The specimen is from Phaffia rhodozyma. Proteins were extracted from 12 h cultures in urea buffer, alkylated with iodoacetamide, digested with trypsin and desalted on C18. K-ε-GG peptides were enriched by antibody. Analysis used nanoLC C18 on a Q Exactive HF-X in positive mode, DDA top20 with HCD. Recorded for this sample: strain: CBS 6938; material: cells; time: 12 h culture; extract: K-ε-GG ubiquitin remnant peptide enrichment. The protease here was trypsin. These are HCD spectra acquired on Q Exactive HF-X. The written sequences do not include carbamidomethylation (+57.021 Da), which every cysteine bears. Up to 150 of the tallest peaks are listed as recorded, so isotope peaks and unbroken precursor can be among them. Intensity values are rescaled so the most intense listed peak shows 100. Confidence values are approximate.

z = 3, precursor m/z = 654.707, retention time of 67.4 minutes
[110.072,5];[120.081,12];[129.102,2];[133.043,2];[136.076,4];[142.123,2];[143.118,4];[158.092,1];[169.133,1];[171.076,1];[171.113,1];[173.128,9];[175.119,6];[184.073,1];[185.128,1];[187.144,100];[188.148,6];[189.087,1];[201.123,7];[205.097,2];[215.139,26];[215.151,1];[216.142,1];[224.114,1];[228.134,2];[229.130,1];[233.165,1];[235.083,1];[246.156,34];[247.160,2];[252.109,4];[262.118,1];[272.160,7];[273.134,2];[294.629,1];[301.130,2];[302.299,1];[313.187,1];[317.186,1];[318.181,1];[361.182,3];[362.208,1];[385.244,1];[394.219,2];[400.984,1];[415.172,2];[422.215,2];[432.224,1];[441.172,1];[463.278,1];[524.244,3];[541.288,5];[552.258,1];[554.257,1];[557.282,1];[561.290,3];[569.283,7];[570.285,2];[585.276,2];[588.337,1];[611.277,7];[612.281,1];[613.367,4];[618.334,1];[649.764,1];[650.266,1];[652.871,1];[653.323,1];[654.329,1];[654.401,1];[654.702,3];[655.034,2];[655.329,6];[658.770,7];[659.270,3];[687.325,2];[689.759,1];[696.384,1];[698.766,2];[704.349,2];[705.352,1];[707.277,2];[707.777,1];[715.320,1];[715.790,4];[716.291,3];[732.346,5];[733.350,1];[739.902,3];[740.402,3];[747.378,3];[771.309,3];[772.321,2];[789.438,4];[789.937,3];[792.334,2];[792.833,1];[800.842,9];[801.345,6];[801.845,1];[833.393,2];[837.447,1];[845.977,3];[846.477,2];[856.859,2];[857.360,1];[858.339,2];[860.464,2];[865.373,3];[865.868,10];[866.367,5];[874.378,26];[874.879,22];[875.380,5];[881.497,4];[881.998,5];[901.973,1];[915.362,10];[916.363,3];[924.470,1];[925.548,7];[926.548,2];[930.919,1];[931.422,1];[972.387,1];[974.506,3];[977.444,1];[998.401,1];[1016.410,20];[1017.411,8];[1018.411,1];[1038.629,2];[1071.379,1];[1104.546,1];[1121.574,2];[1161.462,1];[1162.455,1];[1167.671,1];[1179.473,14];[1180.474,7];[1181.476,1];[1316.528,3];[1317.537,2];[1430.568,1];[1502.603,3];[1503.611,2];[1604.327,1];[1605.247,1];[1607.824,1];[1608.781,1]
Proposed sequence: SLALVSSHEIPSKPELVR, fairly high, 90%
Chemical formula: C87H148N24O27
Theoretical neutral mass: 1961.0946 Da
Share of listed intensity explained: 15%
Bonds covered: 11 of 17
Protein: FOG: TPR repeat (A0A0F7STN6)
Protein's organism: Phaffia rhodozyma
Neutral mass: 1961.099 Da
Annotated peaks:
m/z 175.119: y1
m/z 613.367: y5
m/z 925.548: y8
m/z 463.278: y8^2
m/z 1038.629: y9
m/z 1167.671: y10
m/z 652.871: y11^2
m/z 696.384: y12^2
m/z 739.902: y13^2
m/z 789.438: y14^2
m/z 845.977: y15^2
m/z 881.497: y16^2
m/z 201.123: b2
m/z 272.160: b3
m/z 385.244: b4
m/z 924.470: b9
m/z 158.092: y1-NH3
m/z 173.128: a2
m/z 654.702: p^3
m/z 110.072: H immonium
m/z 655.034: p^3 isotope
m/z 740.402: y13^2 isotope
m/z 789.937: y14^2 isotope
m/z 846.477: y15^2 isotope
m/z 881.998: y16^2 isotope
m/z 926.548: y8 isotope
Probable co-eluting peptide: TLFGINHYTGSCSYDAR/3 at m/z 654.63, with b2 215.139, y2 246.156, y3 361.182, b3 362.208, y4 524.244, y5 611.277, y6 771.309, y7 858.339, y8 915.362, y9 1016.410, b10 1104.546, y10 1179.473, y11 1316.528, y12 1430.568